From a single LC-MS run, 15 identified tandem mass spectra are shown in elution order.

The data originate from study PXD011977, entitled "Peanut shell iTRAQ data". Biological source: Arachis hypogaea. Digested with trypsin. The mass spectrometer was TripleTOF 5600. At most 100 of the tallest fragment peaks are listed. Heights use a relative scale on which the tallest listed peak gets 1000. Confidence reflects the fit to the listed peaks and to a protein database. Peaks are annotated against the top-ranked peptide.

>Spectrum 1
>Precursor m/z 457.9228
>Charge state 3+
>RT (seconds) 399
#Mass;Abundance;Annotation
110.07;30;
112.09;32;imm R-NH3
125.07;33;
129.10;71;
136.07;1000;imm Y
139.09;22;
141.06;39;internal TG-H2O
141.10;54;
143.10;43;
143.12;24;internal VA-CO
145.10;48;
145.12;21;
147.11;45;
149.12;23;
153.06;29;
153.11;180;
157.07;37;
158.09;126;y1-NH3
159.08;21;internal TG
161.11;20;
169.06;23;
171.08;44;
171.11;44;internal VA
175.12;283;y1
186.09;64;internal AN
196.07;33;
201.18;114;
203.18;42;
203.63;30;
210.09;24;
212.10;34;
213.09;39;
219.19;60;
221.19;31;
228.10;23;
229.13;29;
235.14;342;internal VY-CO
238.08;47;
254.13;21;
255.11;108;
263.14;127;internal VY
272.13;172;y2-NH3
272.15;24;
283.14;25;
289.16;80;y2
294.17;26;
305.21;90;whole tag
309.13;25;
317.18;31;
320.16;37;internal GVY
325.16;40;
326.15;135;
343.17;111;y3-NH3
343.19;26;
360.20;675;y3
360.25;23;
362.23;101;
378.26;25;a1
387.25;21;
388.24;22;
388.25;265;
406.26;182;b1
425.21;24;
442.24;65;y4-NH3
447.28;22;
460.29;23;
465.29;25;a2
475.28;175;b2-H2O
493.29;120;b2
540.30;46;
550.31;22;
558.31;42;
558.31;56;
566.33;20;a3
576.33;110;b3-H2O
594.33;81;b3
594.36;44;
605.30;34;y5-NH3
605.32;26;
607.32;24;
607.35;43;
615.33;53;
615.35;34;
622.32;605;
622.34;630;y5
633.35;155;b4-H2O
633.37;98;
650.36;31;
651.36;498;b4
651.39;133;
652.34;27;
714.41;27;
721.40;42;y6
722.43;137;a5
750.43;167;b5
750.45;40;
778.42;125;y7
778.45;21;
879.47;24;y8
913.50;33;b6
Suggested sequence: [iTRAQ8plex]-TSTGVYVANR - almost certain, 99%

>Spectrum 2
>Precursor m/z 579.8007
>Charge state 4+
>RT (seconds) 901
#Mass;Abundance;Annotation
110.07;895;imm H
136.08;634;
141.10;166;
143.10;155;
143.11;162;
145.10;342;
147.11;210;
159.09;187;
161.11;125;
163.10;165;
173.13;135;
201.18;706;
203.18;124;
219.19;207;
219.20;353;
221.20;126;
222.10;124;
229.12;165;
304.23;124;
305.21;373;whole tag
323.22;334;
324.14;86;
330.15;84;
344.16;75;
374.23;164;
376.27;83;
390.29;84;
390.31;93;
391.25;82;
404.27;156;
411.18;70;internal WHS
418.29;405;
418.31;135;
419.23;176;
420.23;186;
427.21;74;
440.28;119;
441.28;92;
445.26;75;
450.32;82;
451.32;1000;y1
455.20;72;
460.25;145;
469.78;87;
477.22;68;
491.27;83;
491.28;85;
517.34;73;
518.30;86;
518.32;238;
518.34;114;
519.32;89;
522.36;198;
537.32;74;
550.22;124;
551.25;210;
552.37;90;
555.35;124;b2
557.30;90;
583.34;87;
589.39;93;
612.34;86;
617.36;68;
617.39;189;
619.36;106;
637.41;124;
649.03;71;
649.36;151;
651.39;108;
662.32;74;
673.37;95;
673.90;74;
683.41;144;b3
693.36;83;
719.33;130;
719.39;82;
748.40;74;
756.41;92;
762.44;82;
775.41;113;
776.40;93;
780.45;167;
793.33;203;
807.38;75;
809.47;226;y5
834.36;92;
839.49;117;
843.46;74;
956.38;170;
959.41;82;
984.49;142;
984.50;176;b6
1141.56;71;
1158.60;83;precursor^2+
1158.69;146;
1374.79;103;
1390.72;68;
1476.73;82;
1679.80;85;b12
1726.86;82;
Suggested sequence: [iTRAQ8plex]-LHQGEDWHSIGDSVK[iTRAQ8plex] - almost certain, 99%

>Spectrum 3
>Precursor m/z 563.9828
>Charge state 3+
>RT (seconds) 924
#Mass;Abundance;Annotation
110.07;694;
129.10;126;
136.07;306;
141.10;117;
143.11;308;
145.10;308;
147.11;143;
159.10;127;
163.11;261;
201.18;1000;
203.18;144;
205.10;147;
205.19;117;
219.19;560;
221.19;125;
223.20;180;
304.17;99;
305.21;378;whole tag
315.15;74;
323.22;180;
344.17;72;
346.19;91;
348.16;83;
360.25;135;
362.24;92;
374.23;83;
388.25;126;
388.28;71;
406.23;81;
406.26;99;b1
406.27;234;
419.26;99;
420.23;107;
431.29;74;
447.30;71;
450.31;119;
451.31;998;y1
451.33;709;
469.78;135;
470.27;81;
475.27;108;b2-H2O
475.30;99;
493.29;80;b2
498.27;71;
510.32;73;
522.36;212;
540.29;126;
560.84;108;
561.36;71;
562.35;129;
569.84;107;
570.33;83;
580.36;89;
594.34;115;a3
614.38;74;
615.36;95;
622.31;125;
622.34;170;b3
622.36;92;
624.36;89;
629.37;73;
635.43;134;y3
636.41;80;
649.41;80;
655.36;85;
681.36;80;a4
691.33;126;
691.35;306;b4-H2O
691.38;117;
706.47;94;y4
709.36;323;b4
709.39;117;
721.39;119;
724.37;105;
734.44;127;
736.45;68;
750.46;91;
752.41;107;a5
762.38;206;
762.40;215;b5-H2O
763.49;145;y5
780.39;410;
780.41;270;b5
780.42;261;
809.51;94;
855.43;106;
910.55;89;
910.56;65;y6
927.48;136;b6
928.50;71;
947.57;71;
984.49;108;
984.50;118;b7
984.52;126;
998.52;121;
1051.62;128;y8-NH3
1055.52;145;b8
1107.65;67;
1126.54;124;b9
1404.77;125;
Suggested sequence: [iTRAQ8plex]-TSESAFGAAIK[iTRAQ8plex] - almost certain, 99%

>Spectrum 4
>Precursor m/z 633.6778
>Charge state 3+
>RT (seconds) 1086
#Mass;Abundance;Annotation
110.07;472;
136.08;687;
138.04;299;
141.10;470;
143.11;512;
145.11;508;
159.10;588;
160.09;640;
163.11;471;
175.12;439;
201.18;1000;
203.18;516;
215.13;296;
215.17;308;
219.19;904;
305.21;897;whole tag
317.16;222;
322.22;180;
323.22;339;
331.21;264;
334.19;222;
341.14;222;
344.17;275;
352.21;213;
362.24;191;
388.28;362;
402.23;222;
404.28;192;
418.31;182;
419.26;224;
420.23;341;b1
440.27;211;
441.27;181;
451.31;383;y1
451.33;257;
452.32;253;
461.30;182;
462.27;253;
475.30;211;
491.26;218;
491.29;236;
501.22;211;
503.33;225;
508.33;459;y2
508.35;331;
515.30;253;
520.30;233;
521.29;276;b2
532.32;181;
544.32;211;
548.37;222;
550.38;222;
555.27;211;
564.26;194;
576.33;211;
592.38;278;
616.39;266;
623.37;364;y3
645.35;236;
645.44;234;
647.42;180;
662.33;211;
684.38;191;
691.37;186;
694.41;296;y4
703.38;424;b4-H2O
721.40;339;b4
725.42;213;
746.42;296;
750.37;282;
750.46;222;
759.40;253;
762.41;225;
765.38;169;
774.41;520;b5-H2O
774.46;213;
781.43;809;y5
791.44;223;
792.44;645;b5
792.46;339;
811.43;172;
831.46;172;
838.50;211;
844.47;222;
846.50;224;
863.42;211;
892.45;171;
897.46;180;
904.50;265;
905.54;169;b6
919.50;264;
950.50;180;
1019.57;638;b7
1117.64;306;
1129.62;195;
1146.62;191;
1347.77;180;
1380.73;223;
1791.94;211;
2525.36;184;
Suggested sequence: [iTRAQ8plex]-DTISALNVSADGK[iTRAQ8plex] - almost certain, 99%

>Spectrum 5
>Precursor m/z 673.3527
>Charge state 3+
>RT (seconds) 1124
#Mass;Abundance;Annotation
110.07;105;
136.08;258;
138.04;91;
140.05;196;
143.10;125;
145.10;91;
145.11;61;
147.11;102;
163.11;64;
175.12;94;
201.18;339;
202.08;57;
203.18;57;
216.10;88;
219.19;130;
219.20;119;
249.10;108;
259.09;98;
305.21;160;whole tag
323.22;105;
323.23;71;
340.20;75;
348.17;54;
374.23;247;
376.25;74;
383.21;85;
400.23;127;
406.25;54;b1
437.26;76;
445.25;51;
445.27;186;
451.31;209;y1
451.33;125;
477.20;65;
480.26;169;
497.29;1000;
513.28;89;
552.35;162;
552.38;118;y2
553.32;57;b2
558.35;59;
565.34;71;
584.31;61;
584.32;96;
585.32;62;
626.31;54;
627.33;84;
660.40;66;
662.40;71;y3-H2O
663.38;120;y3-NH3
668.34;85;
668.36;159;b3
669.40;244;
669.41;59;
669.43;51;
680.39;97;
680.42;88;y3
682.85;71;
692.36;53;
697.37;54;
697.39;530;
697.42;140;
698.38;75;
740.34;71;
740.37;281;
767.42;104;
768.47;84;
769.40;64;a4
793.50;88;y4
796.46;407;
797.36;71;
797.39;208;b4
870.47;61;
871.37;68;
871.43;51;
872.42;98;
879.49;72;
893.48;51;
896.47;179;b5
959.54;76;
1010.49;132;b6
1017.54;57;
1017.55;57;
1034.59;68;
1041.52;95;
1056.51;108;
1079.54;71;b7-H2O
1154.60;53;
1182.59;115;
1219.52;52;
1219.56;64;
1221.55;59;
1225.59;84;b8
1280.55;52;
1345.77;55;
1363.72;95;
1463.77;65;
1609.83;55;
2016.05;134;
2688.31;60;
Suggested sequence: [iTRAQ8plex]-TFDEVNSQLQTK[iTRAQ8plex] - highly likely, 90%

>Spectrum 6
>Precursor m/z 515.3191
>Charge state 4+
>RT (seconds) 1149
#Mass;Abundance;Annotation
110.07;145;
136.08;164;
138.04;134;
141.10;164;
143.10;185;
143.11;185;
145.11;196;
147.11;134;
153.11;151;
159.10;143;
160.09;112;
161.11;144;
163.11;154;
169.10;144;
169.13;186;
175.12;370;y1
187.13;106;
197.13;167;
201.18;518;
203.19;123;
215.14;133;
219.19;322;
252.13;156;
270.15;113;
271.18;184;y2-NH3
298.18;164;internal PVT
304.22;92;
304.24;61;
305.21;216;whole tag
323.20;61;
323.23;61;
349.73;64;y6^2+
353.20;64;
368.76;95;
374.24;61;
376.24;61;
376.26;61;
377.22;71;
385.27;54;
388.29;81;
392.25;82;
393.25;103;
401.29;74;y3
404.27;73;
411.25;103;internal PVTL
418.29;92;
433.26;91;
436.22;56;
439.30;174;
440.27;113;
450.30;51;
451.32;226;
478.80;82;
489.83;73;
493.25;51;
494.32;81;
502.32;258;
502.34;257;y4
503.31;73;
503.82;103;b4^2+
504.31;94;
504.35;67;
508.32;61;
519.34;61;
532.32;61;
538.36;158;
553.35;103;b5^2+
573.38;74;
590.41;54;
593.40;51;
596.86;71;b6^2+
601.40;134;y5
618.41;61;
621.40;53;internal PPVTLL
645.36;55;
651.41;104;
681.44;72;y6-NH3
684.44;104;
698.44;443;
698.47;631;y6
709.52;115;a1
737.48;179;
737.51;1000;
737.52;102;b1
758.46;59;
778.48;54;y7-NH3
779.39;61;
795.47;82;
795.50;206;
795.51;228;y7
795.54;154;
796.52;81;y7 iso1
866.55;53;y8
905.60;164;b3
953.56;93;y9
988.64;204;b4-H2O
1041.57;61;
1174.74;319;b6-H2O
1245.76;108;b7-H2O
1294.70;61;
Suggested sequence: [iTRAQ8plex]-K[iTRAQ8plex]PATVSAPPVTLLR - almost certain, 99%

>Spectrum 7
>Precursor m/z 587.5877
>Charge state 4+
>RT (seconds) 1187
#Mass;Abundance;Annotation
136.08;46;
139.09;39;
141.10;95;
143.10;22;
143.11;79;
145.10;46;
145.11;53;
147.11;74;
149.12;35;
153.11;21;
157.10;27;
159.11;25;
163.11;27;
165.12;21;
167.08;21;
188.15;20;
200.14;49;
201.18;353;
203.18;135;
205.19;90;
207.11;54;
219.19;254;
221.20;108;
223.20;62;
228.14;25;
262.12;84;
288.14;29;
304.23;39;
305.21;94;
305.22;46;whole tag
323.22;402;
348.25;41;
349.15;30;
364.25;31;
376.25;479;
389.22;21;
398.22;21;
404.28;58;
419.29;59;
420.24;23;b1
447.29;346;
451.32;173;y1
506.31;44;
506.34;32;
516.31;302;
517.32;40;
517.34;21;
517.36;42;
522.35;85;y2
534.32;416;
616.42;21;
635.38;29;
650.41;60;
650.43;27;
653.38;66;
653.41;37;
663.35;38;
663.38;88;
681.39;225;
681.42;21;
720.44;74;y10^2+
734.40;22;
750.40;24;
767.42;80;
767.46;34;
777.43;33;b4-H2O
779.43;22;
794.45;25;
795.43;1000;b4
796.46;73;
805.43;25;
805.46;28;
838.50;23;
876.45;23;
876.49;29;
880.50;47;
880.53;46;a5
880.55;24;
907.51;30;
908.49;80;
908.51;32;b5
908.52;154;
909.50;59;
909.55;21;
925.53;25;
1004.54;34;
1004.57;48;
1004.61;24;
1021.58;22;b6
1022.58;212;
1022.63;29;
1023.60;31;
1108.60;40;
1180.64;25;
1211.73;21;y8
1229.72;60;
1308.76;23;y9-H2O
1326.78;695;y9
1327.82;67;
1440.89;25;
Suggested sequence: [iTRAQ8plex]-DDIFLIDFIGVLC[Carbamidomethyl]AK[iTRAQ8plex] - highly likely, 95%

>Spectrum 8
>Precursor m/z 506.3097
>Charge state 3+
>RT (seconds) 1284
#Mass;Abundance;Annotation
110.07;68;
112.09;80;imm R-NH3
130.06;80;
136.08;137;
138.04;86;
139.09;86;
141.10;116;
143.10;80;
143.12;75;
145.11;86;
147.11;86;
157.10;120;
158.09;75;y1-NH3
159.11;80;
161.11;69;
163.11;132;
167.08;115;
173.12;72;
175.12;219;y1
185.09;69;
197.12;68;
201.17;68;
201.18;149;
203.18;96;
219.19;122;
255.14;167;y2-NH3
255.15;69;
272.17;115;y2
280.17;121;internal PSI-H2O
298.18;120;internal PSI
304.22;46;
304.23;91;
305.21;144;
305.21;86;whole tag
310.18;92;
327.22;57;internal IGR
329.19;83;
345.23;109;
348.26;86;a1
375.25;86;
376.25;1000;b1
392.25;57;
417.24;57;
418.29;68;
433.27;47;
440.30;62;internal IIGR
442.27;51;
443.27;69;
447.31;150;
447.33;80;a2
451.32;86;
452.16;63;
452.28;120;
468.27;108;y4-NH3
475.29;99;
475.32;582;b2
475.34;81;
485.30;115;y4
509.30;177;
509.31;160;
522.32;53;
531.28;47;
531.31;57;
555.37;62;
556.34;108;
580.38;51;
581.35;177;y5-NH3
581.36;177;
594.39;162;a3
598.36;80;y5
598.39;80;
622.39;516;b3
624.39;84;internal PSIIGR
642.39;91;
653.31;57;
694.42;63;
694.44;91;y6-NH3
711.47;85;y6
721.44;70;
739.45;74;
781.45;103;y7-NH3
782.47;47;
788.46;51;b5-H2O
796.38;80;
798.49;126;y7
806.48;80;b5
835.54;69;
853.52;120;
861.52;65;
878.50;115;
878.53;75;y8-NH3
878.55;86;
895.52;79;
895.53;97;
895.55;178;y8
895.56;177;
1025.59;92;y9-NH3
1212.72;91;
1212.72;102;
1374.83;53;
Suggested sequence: [iTRAQ8plex]-AVFPSIIGRPR - almost certain, 99%

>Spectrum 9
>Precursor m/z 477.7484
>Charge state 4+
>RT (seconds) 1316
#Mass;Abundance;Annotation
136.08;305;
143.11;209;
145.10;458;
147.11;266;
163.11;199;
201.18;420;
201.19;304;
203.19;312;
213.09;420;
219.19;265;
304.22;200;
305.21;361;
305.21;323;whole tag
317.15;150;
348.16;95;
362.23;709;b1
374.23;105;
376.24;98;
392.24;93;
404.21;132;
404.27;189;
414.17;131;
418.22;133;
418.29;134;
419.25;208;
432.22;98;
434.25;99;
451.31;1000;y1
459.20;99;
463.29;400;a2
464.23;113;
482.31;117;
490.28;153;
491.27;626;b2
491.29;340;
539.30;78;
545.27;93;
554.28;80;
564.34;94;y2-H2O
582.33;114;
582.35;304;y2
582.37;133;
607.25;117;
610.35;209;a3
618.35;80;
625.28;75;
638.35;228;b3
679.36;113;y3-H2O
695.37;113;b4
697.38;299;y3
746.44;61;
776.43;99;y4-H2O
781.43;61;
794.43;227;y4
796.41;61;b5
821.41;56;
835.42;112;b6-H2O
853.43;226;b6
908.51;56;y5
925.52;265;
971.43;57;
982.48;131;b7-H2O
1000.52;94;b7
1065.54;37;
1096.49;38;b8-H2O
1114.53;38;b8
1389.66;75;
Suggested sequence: [iTRAQ8plex]-GEFGTGFNPDMK[iTRAQ8plex] - almost certain, 99%

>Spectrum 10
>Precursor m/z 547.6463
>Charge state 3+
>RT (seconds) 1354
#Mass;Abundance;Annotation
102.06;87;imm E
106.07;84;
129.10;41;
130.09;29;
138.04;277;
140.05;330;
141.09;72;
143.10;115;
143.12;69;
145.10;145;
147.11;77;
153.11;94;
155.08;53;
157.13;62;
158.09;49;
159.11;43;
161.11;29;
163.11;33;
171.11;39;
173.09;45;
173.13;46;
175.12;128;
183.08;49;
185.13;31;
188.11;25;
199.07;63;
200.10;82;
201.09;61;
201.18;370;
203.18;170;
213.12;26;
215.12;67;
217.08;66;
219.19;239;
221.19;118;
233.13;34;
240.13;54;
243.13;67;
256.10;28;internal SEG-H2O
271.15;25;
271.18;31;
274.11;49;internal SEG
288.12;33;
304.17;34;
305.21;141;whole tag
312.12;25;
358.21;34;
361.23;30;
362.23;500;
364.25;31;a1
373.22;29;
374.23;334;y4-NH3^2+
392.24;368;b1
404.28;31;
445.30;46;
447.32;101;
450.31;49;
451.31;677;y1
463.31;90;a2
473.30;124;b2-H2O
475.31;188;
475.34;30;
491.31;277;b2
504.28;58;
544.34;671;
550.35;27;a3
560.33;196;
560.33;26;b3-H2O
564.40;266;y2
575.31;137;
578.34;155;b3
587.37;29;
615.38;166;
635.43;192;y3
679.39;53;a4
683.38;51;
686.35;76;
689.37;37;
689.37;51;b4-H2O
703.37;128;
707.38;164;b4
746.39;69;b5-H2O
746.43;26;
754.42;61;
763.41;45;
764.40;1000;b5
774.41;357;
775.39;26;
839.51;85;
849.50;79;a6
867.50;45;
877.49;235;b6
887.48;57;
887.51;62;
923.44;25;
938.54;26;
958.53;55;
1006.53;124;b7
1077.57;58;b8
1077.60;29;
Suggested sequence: [iTRAQ8plex]-SVSEGLEALK[iTRAQ8plex] - almost certain, 99%

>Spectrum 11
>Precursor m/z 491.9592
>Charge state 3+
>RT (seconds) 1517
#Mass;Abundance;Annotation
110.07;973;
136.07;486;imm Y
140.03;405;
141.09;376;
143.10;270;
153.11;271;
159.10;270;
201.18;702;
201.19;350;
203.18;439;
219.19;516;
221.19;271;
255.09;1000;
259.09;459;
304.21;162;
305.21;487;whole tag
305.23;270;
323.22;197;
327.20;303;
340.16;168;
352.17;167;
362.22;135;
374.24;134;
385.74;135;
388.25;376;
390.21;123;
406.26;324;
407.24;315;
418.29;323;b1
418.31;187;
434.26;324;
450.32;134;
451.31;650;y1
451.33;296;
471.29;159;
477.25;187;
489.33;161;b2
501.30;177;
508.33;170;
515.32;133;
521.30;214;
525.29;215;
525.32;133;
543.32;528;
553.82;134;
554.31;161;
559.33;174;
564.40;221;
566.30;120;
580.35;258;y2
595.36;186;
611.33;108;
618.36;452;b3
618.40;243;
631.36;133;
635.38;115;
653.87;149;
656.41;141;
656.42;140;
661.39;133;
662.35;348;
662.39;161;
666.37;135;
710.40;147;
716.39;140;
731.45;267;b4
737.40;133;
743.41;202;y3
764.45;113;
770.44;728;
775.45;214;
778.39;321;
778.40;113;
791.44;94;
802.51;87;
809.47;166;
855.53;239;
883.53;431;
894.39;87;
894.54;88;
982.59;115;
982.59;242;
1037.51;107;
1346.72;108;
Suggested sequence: [iTRAQ8plex]-LAELYEK[iTRAQ8plex] - highly likely, 90%

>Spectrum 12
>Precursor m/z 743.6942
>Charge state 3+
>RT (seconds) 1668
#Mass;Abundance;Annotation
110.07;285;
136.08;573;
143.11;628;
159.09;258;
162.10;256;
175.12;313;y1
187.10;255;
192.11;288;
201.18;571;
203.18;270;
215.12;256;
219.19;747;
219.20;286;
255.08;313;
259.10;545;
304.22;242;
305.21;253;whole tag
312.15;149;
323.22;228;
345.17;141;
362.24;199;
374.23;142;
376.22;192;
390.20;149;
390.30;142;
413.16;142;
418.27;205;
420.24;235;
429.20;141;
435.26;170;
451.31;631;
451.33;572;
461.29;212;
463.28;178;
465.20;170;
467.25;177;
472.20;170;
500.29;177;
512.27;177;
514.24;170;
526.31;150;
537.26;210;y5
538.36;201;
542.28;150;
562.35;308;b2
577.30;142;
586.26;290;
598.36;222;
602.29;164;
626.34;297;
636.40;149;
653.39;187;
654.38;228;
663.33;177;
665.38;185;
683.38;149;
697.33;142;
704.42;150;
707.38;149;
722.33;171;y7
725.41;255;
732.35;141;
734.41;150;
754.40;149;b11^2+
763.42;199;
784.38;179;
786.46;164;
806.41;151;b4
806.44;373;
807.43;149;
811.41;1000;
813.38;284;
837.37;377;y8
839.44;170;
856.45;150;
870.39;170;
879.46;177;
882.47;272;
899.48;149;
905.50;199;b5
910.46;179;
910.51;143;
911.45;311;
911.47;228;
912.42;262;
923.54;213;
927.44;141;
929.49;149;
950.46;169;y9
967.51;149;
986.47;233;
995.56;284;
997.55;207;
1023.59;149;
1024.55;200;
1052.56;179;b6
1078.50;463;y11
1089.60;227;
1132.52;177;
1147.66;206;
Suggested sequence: [Acetyl]-SK[iTRAQ8plex]EDVFVGAIDQGTSSSR - highly likely, 90%

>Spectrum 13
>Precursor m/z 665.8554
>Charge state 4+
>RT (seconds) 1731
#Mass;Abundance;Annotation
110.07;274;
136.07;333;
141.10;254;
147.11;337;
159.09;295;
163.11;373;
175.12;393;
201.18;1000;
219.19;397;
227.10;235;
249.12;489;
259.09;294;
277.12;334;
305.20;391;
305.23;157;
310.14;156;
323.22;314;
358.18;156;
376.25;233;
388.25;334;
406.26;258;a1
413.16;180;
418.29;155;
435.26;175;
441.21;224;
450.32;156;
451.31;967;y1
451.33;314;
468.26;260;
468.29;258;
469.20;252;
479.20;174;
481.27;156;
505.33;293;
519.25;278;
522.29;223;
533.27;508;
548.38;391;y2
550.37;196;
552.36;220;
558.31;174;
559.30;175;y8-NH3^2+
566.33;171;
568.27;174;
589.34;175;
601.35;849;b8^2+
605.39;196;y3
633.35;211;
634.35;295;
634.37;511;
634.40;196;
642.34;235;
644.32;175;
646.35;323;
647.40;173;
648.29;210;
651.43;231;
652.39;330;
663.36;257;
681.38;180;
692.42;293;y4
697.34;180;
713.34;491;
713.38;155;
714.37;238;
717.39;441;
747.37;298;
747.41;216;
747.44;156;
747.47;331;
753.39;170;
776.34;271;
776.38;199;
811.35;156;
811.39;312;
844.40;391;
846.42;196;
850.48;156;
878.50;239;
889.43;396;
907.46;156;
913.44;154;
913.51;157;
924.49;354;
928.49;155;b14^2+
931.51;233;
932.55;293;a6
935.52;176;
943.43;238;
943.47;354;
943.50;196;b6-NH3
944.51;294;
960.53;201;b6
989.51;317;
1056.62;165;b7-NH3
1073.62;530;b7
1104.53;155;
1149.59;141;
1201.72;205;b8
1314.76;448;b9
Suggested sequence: [iTRAQ8plex]-ERLEGAIQIPDAEELSGPK[iTRAQ8plex] - almost certain, 99%

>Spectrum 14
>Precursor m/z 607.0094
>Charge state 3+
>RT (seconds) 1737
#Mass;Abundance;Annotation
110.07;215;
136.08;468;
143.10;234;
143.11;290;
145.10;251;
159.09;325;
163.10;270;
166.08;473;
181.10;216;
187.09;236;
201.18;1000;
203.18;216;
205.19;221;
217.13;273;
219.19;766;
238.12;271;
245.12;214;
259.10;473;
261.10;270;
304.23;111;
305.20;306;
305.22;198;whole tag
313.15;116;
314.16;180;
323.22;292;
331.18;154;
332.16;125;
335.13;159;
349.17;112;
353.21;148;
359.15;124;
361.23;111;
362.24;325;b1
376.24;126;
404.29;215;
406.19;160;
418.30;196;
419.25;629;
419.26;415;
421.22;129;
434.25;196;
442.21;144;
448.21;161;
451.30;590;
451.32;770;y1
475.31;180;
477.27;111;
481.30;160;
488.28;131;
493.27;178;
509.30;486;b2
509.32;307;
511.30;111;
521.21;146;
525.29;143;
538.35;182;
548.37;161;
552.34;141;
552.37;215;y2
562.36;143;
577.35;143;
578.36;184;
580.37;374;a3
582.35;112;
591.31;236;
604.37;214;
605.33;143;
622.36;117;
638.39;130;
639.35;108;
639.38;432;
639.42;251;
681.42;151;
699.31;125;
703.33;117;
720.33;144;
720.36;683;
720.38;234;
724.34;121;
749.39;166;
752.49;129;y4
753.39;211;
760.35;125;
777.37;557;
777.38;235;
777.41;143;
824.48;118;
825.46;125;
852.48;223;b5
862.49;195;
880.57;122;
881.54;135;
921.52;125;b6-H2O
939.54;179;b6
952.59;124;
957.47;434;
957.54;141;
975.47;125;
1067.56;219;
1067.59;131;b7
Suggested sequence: [iTRAQ8plex]-GFVPFSQISTK[iTRAQ8plex] - almost certain, 99%

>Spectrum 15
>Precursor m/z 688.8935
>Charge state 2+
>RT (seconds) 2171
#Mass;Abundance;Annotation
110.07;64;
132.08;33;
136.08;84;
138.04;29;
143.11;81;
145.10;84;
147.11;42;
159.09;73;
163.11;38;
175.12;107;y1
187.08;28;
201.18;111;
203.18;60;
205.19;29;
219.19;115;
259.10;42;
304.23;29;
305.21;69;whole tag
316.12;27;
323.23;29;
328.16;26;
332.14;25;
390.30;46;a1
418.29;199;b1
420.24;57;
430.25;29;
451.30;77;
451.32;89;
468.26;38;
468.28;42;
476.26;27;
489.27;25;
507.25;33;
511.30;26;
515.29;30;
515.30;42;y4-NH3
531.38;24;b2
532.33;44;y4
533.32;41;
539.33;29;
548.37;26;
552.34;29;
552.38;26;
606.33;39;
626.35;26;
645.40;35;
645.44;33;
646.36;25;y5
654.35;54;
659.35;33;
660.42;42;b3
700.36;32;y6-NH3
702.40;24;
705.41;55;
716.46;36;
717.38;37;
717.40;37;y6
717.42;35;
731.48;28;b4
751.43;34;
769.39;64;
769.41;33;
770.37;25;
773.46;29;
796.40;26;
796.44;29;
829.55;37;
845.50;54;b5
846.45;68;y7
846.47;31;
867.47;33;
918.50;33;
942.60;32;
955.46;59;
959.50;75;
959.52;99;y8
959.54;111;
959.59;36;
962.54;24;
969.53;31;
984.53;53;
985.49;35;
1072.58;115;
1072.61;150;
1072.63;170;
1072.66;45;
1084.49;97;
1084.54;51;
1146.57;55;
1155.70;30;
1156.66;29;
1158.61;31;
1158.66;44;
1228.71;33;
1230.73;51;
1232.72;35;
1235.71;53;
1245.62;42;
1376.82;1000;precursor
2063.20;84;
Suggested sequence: [iTRAQ8plex]-LIEANPLFR - highly likely, 90%